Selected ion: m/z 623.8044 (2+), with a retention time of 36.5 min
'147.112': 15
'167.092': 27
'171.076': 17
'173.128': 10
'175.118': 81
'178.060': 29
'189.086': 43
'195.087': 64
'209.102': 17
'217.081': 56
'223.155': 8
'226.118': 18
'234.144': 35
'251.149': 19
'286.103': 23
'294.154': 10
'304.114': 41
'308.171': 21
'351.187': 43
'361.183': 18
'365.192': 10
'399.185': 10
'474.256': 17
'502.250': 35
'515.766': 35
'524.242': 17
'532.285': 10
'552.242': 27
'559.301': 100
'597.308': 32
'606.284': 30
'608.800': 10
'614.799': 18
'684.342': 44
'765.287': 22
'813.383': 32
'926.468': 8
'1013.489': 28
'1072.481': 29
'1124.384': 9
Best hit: SESLESPRGER 0.99
Mods: none | Elemental formula: C49H83N17O21 | Theoretical neutral mass: 1245.5949 Da | Precursor error: -0.6 ppm | Bond coverage: 5 of 10 | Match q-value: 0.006 | Protein match: Rho guanine nucleotide exchange factor 2 (ARHGEF2, Q92974) | Location: 643-653 | Protein's organism: Homo sapiens | Measured neutral mass: 1245.594 Da
Peak assignments:
175.118  y1
189.086  a2
217.081  b2
286.103  b3-H2O
304.114  b3
351.187  y6²⁺
361.183  y3
399.185  b4-H2O
515.766  y9²⁺
597.308  y5-NH3
614.799  prec-H2O²⁺
684.342  y6-NH3
813.383  y7-NH3
926.468  y8-NH3
1013.489  y9-NH3
1072.481  b10
Probably mixed in: GHVAHLEDDEGDDDESK/3 at m/z 623.25, with y1 147.112, b2 195.087, y2 234.144, b3 294.154, b4 365.192, b5 502.250, y7 765.287, y10 1124.384

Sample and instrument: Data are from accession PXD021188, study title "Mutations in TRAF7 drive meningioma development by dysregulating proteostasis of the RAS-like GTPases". Organism(s): Homo sapiens. Sample details: material: primary meningeal cells; extract: tryptic digest, total proteome. Protease for the digest: trypsin. MS instrument: Q Exactive HF.